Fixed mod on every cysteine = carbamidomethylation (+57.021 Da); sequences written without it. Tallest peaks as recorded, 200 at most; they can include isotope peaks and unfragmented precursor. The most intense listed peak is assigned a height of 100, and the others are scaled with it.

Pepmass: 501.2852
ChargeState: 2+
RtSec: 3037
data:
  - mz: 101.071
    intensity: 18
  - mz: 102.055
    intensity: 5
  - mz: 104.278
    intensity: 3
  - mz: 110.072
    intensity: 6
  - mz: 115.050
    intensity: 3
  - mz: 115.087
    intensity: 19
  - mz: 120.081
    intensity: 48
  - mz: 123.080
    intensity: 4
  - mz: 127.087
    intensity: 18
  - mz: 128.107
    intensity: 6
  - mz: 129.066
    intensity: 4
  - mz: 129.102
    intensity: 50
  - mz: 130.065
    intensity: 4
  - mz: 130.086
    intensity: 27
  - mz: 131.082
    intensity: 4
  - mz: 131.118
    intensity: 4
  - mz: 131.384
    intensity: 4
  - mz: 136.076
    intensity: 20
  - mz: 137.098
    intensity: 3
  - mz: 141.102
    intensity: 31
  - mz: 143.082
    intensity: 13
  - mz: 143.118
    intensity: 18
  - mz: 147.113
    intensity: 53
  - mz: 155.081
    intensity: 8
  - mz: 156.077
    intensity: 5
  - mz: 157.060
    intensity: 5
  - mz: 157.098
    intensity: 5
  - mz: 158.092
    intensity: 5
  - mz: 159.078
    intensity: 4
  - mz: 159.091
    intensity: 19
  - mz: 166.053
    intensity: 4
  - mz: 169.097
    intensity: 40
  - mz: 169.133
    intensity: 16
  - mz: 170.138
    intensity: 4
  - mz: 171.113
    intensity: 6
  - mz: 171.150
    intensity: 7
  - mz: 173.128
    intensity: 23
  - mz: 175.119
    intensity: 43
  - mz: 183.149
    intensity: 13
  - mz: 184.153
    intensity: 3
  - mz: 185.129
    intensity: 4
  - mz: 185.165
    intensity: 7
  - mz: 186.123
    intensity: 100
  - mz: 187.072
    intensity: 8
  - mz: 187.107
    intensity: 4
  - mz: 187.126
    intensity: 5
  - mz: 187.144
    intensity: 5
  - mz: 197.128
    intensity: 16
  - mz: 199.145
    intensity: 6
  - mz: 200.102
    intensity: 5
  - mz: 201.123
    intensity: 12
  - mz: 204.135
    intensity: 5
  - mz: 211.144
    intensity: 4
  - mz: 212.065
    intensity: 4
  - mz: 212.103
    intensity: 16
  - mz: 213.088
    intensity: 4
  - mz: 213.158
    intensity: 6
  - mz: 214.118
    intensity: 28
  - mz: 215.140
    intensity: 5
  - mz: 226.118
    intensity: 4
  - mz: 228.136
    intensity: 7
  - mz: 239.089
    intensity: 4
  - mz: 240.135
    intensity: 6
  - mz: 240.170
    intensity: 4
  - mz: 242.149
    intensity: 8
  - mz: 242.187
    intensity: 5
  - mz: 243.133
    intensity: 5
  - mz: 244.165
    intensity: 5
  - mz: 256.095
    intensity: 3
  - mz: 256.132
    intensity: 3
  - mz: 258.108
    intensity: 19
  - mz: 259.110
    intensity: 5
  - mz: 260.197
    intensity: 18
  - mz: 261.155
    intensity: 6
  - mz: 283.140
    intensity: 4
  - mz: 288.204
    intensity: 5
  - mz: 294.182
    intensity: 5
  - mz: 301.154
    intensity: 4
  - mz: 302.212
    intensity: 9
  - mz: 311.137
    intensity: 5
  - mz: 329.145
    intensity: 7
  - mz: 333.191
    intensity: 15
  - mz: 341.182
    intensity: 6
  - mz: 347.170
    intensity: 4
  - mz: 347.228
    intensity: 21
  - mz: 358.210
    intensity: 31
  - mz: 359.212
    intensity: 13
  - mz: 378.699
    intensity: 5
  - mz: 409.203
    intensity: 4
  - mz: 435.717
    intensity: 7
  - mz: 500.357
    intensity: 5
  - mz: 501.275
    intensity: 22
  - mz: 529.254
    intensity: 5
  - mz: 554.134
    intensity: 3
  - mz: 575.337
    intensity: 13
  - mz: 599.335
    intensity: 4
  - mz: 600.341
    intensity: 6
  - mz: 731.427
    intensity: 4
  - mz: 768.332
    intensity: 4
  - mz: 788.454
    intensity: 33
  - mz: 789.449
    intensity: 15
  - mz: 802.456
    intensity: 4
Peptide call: NVGGVLDSLK (confidence 99%)
Modified residues: none
Theoretical neutral mass: 1000.5553 Da
Precursor mass error: +0.5 ppm
Intensity explained: 31%
Taxon: Phaeodactylum tricornutum
Order not fixed by the main ion series: N1-V2, G4-V5, L6-D7
Marked peaks:
* 129.102 = y(1)-H2O
* 130.086 = y(1)-NH3
* 147.113 = y(1)
* 186.123 = a(2)
* 187.126 = a(2) M+1
* 214.118 = b(2)
* 242.187 = y(2)-H2O
* 260.197 = y(2)
* 311.137 = b(4)-NH3
* 347.228 = y(3)
* 575.337 = y(5)
* 731.427 = y(7)
* 788.454 = y(8)

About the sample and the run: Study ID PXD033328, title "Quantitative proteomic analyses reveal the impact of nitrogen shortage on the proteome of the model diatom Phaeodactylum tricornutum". The sample is from Phaeodactylum tricornutum. Sample conditions: strain: Pt1 CCMP2561; material: cells; time: 7 days. The protein sample was treated with trypsin for digestion. MS/MS on Q Exactive HF, fragmentation by HCD.